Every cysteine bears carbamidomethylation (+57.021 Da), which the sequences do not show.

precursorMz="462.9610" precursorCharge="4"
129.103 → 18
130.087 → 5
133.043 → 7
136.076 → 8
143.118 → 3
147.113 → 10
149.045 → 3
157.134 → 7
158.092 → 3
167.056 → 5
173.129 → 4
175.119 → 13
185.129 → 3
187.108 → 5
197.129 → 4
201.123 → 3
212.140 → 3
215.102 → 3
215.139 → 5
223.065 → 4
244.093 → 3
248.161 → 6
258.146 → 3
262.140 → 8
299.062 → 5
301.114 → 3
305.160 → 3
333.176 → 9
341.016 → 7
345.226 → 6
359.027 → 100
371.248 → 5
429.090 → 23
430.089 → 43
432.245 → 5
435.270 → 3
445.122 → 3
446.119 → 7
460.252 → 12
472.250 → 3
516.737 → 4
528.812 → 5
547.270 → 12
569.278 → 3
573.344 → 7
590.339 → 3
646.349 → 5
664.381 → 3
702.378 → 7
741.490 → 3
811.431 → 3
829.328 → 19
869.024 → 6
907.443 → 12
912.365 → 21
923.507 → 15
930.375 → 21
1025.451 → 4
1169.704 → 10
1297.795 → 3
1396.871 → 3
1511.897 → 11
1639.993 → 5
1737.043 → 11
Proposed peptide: HEHYFDTLCVDVADK, probability 0.99
Formula: C81H117N21O27S
Calculated mass: 1847.8148 Da
Explained intensity: 27%
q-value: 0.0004
From protein: Glycine dehydrogenase (decarboxylating) (gcvP, A0A7H8UD56)
Protein's organism: Enterobacter cloacae
Neutral mass: 1847.815 Da
Residues the ladder does not order: H1-D6, L8-C9
Labelled peaks: 129.103 is y1-H2O | 130.087 is y1-NH3 | 133.043 is imm C(cam) | 136.076 is imm Y | 147.113 is y1 | 262.140 is y2 | 333.176 is y3 | 432.245 is y4 | 547.270 is y5 | 646.349 is y6 | 829.328 is b6 | 912.365 is b7-H2O | 930.375 is b7 | 1025.451 is b8-H2O

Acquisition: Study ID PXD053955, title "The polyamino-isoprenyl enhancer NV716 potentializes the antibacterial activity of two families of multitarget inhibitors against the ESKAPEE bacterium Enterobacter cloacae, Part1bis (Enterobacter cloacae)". The sample under study is from Enterobacter cloacae. The sample: strain: ATCC 23355; material: cell lysate; extract: streptavidin enrichment of click-labelled proteins. Enzyme used for proteolysis: trypsin. Spectrometer: Q Exactive Plus. Charge deconvolution was applied to those fragments whose charge was readable.